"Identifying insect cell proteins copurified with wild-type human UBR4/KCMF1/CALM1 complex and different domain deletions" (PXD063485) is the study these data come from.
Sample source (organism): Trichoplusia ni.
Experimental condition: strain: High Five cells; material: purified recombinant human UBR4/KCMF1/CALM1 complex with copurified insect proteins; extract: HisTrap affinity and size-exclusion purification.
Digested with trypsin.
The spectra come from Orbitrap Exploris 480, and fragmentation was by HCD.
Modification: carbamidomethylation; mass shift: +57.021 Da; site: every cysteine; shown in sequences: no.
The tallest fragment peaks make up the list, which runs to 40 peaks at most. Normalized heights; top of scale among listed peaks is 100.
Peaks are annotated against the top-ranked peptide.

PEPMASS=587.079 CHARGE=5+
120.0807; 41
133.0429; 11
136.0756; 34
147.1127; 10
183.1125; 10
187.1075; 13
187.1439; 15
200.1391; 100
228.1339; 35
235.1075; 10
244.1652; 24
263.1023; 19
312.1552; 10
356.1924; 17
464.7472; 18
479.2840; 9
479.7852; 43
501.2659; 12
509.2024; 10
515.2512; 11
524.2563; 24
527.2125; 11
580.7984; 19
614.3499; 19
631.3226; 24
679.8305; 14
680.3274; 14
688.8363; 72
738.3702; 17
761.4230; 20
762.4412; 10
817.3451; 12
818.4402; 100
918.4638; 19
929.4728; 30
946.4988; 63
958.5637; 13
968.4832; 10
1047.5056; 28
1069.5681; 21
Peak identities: {"120.0807": "imm. F", "133.0429": "imm. C(cam)", "136.0756": "imm. Y", "147.1127": "y1", "235.1075": "a2", "263.1023": "b2", "509.2024": "b4-H2O", "515.2512": "y8-H2O^2", "524.2563": "y8^2", "527.2125": "b4", "580.7984": "y9^2", "631.3226": "y10^2", "679.8305": "y11-H2O^2", "680.3274": "y11-NH3^2", "688.8363": "y11^2", "738.3702": "y12^2", "918.4638": "y7", "968.4832": "b8", "1047.5056": "y8"}
First choice: FDYTLTARPCCAVDTIENDEERKK - 0.90
Mods: only the fixed ones
Protein match: Protein purity of essence (LOC113494523, A0A7E5VK81)
Protein positions: 3738-3761